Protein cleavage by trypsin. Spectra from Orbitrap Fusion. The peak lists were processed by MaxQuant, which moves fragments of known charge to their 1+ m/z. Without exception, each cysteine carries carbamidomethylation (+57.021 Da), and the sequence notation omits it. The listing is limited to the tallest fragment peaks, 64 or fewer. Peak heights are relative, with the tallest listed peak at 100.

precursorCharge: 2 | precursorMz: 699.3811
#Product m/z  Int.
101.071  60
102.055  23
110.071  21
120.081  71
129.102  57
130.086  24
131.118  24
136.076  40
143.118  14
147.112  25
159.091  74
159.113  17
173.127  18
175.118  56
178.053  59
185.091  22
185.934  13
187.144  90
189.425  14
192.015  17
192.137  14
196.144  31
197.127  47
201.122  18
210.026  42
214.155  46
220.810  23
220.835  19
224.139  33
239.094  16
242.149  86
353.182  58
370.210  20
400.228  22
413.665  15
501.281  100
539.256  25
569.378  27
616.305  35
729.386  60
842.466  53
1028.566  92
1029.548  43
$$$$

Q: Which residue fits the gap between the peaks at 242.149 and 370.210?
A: The residue mass of glutamine (Q) is 128.059, which matches the gap of 128.061.

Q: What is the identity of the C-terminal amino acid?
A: R, that is, arginine.

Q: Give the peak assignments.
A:
501.28	y4
1028.57	y8
242.15	b2
159.09	imm W
101.07	a1
729.39	y6
353.18	b3-17
175.12	y1
842.47	y7
214.16	a2
616.31	y5
224.14	b2-18
539.26	b4-17
400.23	y3
370.21	b3

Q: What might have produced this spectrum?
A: QLQWLIDTPQR (confidence 0.99)